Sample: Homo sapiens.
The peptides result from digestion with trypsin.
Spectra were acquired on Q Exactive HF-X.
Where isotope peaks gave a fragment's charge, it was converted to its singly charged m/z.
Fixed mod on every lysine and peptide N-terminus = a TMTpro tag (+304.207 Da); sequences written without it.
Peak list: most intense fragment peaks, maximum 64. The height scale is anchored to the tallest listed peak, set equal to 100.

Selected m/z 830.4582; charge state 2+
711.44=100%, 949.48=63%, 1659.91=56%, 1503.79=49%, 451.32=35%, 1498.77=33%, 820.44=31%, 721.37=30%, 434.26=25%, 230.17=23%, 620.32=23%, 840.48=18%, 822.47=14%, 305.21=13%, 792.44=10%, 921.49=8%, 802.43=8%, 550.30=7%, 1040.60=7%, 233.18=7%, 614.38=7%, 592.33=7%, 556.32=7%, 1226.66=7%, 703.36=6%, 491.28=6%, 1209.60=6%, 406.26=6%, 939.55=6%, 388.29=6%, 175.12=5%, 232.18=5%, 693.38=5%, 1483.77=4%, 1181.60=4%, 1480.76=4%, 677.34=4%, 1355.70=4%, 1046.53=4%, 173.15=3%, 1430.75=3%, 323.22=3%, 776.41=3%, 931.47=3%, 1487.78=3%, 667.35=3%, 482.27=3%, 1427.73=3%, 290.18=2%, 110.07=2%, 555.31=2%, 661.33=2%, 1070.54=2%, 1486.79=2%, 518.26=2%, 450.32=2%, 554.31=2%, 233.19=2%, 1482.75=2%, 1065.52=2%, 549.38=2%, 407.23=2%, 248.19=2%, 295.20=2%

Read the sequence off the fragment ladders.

Charge 2+ and m/z 830.4582 put the neutral mass of the precursor at 1658.902 Da.

y series, read from the C-terminus, starting from water plus a proton (19.018):
y1 451.32: +432.30 = K(+304.21)
y2 614.38: +163.06 = Y
y3 711.44: +97.06 = P
y4 840.48: +129.04 = E
y5 939.55: +99.07 = V
y6 1040.60: +101.05 = T
y(n) 1226.66: +186.06 = a gap consistent with W, or A + D, or E + G
MH+ exceeds the last y ion by 433.25, corresponding to E with the terminal +304.21

Take a proton (1.007) as the start and read the b series from the N-terminus:
b1 434.26: +433.25 = E with the terminal +304.21
b2 491.28: +57.02 = G
b3 620.32: +129.04 = E
b4 721.37: +101.05 = T
b5 820.44: +99.07 = V
b6 949.48: +129.04 = E
b7 1046.53: +97.05 = P
b8 1209.60: +163.07 = Y
Subtract the last b ion from the whole peptide (MH+, less water): 432.30 = K(+304.21)

The matched peptide reads EGETVEPYK and has a calculated mass of 1658.901 Da.

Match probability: 99%
Peak identities: tag ion = 305.21, a1 = 406.26, b1 = 434.26, y1 = 451.32, b2 = 491.28, a3 = 592.33, y2 = 614.38, b3 = 620.32, a4 = 693.38, b4-H2O = 703.36, y3 = 711.44, b4 = 721.37, a5 = 792.44, b5-H2O = 802.43, b5 = 820.44, y4-H2O = 822.47, y4 = 840.48, a6 = 921.49, b6-H2O = 931.47, y5 = 939.55, b6 = 949.48, y6 = 1040.60, b7 = 1046.53, a8 = 1181.60, b8 = 1209.60, y8 = 1226.66, p = 1659.91